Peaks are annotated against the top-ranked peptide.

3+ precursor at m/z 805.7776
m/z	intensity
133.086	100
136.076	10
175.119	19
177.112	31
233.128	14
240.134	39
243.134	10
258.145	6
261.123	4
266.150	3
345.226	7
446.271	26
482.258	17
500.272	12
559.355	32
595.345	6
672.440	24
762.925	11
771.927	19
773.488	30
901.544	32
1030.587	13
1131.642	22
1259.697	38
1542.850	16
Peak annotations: [(175.119, "y1 +R"), (345.226, "y3 +AV"), (446.271, "y4 +T"), (559.355, "y5 +L"), (672.440, "y6 +L"), (773.488, "y7 +T"), (901.544, "y8 +Q"), (1030.587, "y9 +E"), (1131.642, "y10 +T"), (1259.697, "y12 +GA"), (1542.850, "y15 +PSV"), (771.927, "y15²⁺"), (258.145, "b3 +GTV"), (500.272, "b5 +IE"), (762.925, "y15-H2O²⁺"), (240.134, "b3-H2O"), (482.258, "b5-H2O"), (595.345, "b6-H2O"), (233.128, "internal PY-CO"), (243.134, "internal IE"), (261.123, "internal PY"), (136.076, "Y immonium")]
First choice: GTVIELPYPSVGATEQTLLTAVR
Match confidence: almost certain, 99%
Molecular formula: C108H179N27O35; Explained intensity: 75%; Bond coverage: 13 of 22; Neutral mass: 2414.311 Da; Stretches of unproven order: G1-V3, I4-E5, L6-Y8, P9-V11, G12-A13, A21-V22

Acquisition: Recorded for this sample: organism: Homo sapiens (ancient); material: dental calculus; extract: demineralized, SP3 protein extraction. The peptides come from proteins digested with trypsin. The instrument used was Q Exactive.